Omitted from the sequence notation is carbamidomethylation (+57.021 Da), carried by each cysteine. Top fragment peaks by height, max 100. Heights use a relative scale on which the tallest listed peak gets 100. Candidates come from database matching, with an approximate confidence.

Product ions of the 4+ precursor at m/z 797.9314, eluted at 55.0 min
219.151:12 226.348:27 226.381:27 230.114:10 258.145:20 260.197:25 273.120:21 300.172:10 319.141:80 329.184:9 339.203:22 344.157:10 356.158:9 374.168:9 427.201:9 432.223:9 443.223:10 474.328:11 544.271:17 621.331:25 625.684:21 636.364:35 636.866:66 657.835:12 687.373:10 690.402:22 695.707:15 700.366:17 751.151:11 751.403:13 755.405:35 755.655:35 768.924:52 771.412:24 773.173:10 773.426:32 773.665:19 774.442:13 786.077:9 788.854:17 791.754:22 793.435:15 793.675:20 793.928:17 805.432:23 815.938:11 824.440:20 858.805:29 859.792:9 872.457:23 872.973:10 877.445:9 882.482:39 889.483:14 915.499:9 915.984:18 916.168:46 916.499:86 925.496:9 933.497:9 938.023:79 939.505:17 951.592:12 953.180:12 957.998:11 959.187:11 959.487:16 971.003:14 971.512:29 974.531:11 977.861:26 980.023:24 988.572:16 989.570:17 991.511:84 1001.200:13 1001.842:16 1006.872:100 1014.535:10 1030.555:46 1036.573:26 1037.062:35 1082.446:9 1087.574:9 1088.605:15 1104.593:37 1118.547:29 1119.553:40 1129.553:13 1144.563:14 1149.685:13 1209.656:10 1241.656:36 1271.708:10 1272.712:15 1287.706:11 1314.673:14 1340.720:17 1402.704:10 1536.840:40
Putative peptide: VASGQTAGVDKDGKPLQPVVHIWDSETLLK
Probability correct: 0.99
Mods: none; Elemental formula: C142H230N38O45; Monoisotopic mass: 3187.6877 Da; Explained intensity: 56%; Bonds covered: 19 of 29; Protein match: Echinoderm microtubule-associated protein-like 3 (EML3, Q32P44); Protein positions: 320-349; Neutral mass: 3187.696 Da; Residues the ladder does not order: G4-Q5, G8-V9, D10-K11, G13-K14, P15-Q17, P18-V19, S25-E26, T27-L28, L29-K30
Fragment annotation:
int QT	230.11
b3	258.15
y2	260.20
int SGQ	273.12
int IW	300.17
int TAGV	329.18
int PLQ	339.20
int ASGQ	344.16
int SGQT	374.17
b5	443.22
y4	474.33
b6	544.27
y10^2	621.33
y16^3	625.68
b14^2	657.84
y6	690.40
b21^3	695.71
y28^4	755.41
y28^4 13C	755.66
y13^2	768.92
parent-H2O^4	793.44
parent-NH3^4	793.68
parent-NH3^4 13C	793.93
y7	805.43
y14-NH3^2	824.44
y23^3	858.81
y24^3	882.48
b19-H2O^2	915.98
y25^3	916.17
y25^3 13C	916.50
y16^2	938.02
b20^2	974.53
y27^3	977.86
y8	991.51
y28^3	1006.87
b11	1014.54
y29^3	1030.56
y9-NH3	1087.57
y9	1104.59
b12	1129.55
y21^2	1209.66
y10	1241.66
y23^2	1287.71
b14	1314.67
y11	1340.72
y13	1536.84
Likely interfering peptide: NGFIQSLKDDPSVSKEILAEAK/3 at m/z 797.09, with b3 319.14, b4 432.22, y9 988.57, b10 1118.55

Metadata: The origin of the sample is Homo sapiens. Recorded for this sample: strain: MCF7; material: cells; extract: pan-14-3-3 immunoprecipitation. Peptides were produced with trypsin as the protease. Tandem mass spectra were obtained on Orbitrap Exploris 480 by means of HCD fragmentation.